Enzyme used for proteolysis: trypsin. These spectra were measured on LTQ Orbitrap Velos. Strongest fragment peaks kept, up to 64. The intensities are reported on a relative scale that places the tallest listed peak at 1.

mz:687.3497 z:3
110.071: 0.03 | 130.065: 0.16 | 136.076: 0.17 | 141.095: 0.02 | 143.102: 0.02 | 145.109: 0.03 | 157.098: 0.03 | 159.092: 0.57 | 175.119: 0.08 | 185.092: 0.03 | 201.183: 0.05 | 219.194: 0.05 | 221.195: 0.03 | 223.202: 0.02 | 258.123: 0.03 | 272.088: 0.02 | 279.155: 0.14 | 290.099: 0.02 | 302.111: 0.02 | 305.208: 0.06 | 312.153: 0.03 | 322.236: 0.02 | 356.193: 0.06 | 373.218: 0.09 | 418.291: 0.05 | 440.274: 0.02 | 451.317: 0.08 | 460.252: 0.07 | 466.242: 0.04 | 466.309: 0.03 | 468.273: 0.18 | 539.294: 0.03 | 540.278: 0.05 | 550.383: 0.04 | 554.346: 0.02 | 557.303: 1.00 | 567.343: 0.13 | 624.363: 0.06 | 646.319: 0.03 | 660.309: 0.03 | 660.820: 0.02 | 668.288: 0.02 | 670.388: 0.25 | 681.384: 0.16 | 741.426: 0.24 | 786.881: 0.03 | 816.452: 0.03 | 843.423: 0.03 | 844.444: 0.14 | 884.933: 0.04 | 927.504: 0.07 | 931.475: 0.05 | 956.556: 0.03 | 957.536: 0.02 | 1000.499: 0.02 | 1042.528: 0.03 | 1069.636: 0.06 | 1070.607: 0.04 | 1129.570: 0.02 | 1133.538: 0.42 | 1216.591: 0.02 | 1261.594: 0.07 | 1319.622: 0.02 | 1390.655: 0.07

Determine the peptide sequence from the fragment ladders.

The uncharged mass of the precursor at m/z 687.3497 (3+) is 2059.027 Da.

From the C-terminus, the y series, with water plus one proton (19.018) as its origin:
y1 175.119: +156.101 = R
y3 373.218: +198.099 = maybe P + T; order not shown
y4 460.252: +87.034 = S
y5 557.303: +97.051 = P
y6 670.388: +113.085 = L/I
y7 741.426: +71.038 = A
y8 927.504: +186.078 = W
y9 1042.528: +115.024 = D
y10 1129.570: +87.042 = S
y11 1216.591: +87.021 = S
Beyond the last y ion, up to the whole peptide (MH+): 843.44 = a gap (residues unknown)

b fragments, read from the N-terminus, starting with one proton (1.007):
b1 468.273: +467.266 = Y with the terminal +304.21
b2 567.343: +99.070 = V
b3 624.363: +57.020 = G
b4 681.384: +57.021 = G
b5 844.444: +163.060 = Y
b6 931.475: +87.031 = S
b8 1133.538: +202.063 = maybe A + M, or D + S; order not shown
b9 1319.622: +186.084 = W
b10 1390.655: +71.033 = A

These steps get as far as (itraq8)-YVGGYSSDWALPS[gap 198.099]R, leaving the gaps open. Each L may be isoleucine.

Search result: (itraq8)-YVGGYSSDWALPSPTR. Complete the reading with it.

198.099 Da is PT, whose residues add up to 198.100.
Peptide mass: 2059.032 Da (calculated).

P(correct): 0.99
Ion assignments:
* 136.076 = imm Y
* 157.098 = int(VG)
* 159.092 = imm W
* 175.119 = y1
* 185.092 = int(PS)
* 258.123 = int(WA)
* 272.088 = int(SSD-H2O)
* 279.155 = y5++
* 290.099 = int(SSD)
* 302.111 = int(DW)
* 356.193 = y3-NH3
* 373.218 = y3
* 440.274 = a1
* 460.252 = y4
* 468.273 = b1
* 539.294 = y5-H2O
* 540.278 = y5-NH3
* 557.303 = y5
* 567.343 = b2
* 624.363 = b3
* 670.388 = y6
* 681.384 = b4
* 741.426 = y7
* 816.452 = a5
* 844.444 = b5
* 927.504 = y8
* 931.475 = b6
* 1000.499 = b7-H2O
* 1042.528 = y9
* 1129.570 = y10
* 1133.538 = b8
* 1216.591 = y11
* 1319.622 = b9
* 1390.655 = b10